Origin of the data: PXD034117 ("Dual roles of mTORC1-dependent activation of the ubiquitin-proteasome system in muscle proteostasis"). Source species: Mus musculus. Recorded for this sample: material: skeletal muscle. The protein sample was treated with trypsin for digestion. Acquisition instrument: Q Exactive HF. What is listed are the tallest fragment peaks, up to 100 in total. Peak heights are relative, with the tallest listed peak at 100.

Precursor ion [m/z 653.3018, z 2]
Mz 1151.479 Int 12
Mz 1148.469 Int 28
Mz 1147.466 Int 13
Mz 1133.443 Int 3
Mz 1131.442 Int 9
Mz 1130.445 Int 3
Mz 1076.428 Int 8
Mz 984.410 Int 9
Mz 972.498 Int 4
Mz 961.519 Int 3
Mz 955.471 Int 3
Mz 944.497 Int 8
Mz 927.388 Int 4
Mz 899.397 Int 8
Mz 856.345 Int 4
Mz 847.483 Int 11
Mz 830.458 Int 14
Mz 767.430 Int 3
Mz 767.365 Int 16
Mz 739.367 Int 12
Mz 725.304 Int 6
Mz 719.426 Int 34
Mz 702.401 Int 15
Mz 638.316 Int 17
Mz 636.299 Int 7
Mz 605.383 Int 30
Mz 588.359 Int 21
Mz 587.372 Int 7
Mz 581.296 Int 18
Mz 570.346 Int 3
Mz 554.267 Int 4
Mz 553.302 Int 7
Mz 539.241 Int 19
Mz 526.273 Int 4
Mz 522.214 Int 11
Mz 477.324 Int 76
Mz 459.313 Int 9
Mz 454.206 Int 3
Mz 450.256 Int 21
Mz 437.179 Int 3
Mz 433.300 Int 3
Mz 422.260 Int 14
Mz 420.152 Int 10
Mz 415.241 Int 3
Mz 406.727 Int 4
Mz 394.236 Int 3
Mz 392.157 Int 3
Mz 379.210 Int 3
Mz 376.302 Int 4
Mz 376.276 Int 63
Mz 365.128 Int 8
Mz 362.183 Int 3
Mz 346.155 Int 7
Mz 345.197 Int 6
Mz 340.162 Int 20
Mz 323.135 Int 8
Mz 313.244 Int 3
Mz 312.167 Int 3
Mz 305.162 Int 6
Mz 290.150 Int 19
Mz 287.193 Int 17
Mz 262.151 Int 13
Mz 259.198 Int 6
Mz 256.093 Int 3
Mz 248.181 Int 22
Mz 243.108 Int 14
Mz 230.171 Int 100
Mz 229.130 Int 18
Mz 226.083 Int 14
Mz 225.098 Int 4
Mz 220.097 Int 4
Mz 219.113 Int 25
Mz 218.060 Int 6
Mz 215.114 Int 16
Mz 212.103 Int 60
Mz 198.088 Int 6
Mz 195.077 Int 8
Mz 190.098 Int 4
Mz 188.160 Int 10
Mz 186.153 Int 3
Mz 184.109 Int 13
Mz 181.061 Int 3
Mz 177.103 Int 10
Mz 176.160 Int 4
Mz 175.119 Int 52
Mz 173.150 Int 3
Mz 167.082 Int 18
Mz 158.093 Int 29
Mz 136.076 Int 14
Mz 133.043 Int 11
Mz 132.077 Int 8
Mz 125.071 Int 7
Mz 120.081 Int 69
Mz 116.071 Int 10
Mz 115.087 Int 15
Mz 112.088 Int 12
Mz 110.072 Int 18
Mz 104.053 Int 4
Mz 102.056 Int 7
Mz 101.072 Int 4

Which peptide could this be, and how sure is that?
1) (tmt)-GYMGEC(cam)GFR: 99%

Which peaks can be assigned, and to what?
175.119,y_1
379.210,y_3
539.241,y_4
725.304,y_6
856.345,y_7
287.193,b_1
450.256,b_2
581.296,b_3
638.316,b_4
767.365,b_5
927.388,b_6
984.410,b_7
158.093,y_1-NH3
305.162,y_2-NH3
362.183,y_3-NH3
522.214,y_4-NH3
259.198,a_1
422.260,a_2
553.302,a_3
739.367,a_5
899.397,a_6
365.128,internal-C(cam)GF
102.056,immonium E
104.053,immonium M
112.088,immonium R-NH3
120.081,immonium F
133.043,immonium C(cam)
136.076,immonium Y
230.171,intact tag

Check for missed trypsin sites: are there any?
No, none.

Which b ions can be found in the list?
b1, b2, b3, b4, b5, b6 and b7.

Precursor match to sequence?
theoretical_mz=653.2995; error=+3.5 ppm.

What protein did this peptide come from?
Alanine aminotransferase 1 (Gpt, Q8QZR5), residues 315 to 323.